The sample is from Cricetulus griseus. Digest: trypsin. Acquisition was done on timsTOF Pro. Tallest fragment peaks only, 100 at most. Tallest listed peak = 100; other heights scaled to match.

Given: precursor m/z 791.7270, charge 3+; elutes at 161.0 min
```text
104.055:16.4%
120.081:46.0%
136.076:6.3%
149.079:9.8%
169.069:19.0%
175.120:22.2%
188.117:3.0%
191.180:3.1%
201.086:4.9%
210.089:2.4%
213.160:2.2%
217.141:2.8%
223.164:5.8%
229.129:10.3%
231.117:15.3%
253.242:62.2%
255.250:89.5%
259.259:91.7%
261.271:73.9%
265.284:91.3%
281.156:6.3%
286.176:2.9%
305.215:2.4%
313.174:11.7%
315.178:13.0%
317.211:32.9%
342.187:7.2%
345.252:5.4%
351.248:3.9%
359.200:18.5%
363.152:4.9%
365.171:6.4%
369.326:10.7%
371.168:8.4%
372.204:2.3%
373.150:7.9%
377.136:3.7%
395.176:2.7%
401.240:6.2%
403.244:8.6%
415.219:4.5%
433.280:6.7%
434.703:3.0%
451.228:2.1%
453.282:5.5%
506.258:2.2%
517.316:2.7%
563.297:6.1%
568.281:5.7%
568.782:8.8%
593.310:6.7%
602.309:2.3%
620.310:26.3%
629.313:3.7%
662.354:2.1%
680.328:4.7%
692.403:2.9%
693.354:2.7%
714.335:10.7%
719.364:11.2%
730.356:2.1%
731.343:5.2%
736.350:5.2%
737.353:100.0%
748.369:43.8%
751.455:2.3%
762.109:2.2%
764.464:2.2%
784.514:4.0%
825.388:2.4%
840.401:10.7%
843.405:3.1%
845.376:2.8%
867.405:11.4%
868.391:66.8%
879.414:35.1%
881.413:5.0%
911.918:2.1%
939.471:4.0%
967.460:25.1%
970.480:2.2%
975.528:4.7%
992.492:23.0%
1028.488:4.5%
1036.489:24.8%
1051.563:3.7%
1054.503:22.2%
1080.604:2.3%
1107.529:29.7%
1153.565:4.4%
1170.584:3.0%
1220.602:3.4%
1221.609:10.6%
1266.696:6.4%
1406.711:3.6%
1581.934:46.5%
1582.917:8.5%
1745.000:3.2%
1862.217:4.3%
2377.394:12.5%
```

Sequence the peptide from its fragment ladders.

Neutral mass 2372.159 Da (precursor m/z 791.7270, 3+).

y ladder (C-terminus first), start = water + proton (19.018):
y1 175.120: +156.102 = R
y3 359.200: +184.080 = a gap that fits P + S (order open)
y5 563.297: +204.097 = a gap that fits F + G (order open)
y6 620.310: +57.013 = G
y7 748.369: +128.059 = Q
y8 879.414: +131.045 = M
y9 992.492: +113.078 = L/I
y10 1107.529: +115.037 = D
y11 1220.602: +113.073 = L/I
y13 1406.711: +186.109 = a gap that fits S + V (order open)
The gap from the last y ion to the whole peptide (MH+) is 966.46, which corresponds to a gap, not read here

b series, read from the N-terminus, beginning at a proton (1.007):
b1 433.280: +432.273 = Q with the terminal +304.21
b2 593.310: +160.030 = C(+57.02)
b3 680.328: +87.018 = S
b4 737.353: +57.025 = G
b5 868.391: +131.038 = M
b6 967.460: +99.069 = V
b7 1054.503: +87.043 = S
b8 1153.565: +99.062 = V

What the steps support is [TMTpro]-QC[Carbamidomethyl]SGMVSVLDLMQG[204.097 Da][184.080 Da]R; they leave the rest open. Any L could be I.

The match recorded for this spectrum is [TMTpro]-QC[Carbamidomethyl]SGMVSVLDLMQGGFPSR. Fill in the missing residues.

204.097: GF, 204.090 by calculation
184.080: PS, 184.085 by calculation
Peptide mass: 2372.161 Da (calculated).

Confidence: 0.99
Matched peaks: 737.353 [b4]; 868.391 [b5]; 120.081 [immonium F]; 748.369 [y7]; 879.414 [y8]; 1107.529 [y10]; 620.310 [y6]; 967.460 [b6]; 1036.489 [b7-H2O]; 992.492 [y9]; 175.120 [y1]; 1054.503 [b7]; 359.200 [y3]; 104.055 [immonium M]; 840.401 [a5]; 433.280 [b1]; 593.310 [b2]; 563.297 [y5]; 731.343 [y7-NH3]; 680.328 [b3]; 415.219 [SVLD internal]; 1153.565 [b8]; 939.471 [a6]; 1406.711 [y13]; 1220.602 [y11]; 286.176 [VSV internal]; 305.215 [cleaved tag]; 602.309 [y6-H2O]; 730.356 [y7-H2O]